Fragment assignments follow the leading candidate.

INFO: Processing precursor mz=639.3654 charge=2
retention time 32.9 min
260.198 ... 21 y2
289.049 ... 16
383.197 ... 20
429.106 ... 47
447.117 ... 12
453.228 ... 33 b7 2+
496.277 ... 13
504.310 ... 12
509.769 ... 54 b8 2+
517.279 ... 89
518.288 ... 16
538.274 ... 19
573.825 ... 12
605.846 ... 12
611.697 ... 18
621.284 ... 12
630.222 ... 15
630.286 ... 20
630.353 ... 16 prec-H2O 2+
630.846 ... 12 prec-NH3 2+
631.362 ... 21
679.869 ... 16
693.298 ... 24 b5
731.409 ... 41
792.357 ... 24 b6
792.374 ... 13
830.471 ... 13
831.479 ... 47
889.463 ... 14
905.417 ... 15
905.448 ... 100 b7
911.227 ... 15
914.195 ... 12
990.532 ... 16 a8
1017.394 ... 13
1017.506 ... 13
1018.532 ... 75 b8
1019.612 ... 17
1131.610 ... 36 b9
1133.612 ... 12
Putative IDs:
1) (cam)-YDRNSVLLIK 20%
2) YD(cam)RNSVLLIK 10%
Localization is not certain.
Measured neutral mass: 1276.716 Da

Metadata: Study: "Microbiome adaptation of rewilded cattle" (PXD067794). Sample: Bos taurus. Microbial cells washed off faeces with tert-butanol/Tween buffer, bead-beaten in SDS lysis buffer, cleaned by SDS-PAGE, in-gel trypsin digestion; nano-LC-MS/MS on a timsTOF Pro. Sample conditions: material: feces; setting: rewilded free-ranging herd, forest and coastal foraging; extract: microbial cell protein, in-gel tryptic digest. The proteins had been digested by trypsin. The mass spectrometer used for acquisition was timsTOF Pro.